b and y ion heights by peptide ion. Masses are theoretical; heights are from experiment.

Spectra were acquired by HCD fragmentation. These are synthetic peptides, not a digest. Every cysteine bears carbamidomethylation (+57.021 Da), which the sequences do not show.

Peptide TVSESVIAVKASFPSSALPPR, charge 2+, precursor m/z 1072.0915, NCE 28
201.12   0.050 <b2>;
272.17   0.060 <y2>;
369.22   0.510 <y3>;
603.30   0.160 <b6>;
716.38   0.170 <b7>;
770.95   0.170 <y15(2+)>;
787.42   0.180 <b8>;
824.46   0.440 <y8>;
864.00   0.090 <y17(2+)>;
886.49   0.240 <b9>;
971.53   0.330 <y9>;
972.03   0.250 <y19(2+)>;
1058.56   0.570 <y10>;
1085.62   0.350 <b11>;
1129.60   1.000 <y11>;
1172.65   0.080 <b12>;
1257.69   0.910 <y12>;
1356.76   0.460 <y13>;
1427.80   0.450 <y14>;
1540.88   0.240 <y15>;
1774.96   0.060 <b18>

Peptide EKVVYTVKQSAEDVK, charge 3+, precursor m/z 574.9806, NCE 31
147.11   0.640 <y1>;
246.18   1.000 <y2>;
258.14   0.120 <b2>;
310.18   0.320 <b5(2+)>;
357.21   0.260 <b3>;
361.21   0.090 <y3>;
452.74   0.170 <y8(2+)>;
456.28   0.050 <b4>;
490.25   0.040 <y4>;
502.27   0.070 <y9(2+)>;
552.80   0.160 <y10(2+)>;
561.29   0.090 <y5>;
617.35   0.700 <b11(2+)>;
619.34   0.080 <b5>;
634.33   0.440 <y11(2+)>;
648.32   0.240 <y6>;
681.87   0.020 <b12(2+)>;
683.86   0.340 <y12(2+)>;
720.39   0.040 <b6>;
733.40   0.400 <y13(2+)>;
788.91   0.020 <b14(2+)>;
797.45   0.060 <y14(2+)>;
819.46   0.040 <b7>;
904.47   0.390 <y8>;
1003.54   0.050 <y9>;
1104.59   0.060 <y10>;
1233.68   0.020 <b11>;
1267.65   0.040 <y11>

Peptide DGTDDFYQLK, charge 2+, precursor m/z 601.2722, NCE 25
147.11   0.330 <y1>;
173.06   0.230 <b2>;
260.20   0.410 <y2>;
274.10   0.350 <b3>;
388.26   0.270 <y3>;
389.13   0.120 <b4>;
464.72   0.020 <y7(2+)>;
504.16   0.110 <b5>;
515.25   0.240 <y8(2+)>;
543.76   0.030 <y9(2+)>;
551.32   0.600 <y4>;
651.23   0.070 <b6>;
698.39   0.520 <y5>;
813.41   0.690 <y6>;
814.29   0.030 <b7>;
928.44   1.000 <y7>;
942.35   0.040 <b8>;
1029.49   0.150 <y8>;
1055.43   0.030 <b9>;
1086.51   0.010 <y9>

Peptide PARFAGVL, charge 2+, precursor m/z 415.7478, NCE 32
132.10   0.310 <y1>;
231.17   0.030 <y2>;
272.16   0.020 <b5(2+)>;
300.67   0.060 <b6(2+)>;
325.20   0.070 <b3>;
472.27   0.020 <b4>;
543.30   0.040 <b5>;
600.33   1.000 <b6>;
662.40   0.040 <y6>;
699.39   0.280 <b7>;
733.44   0.090 <y7>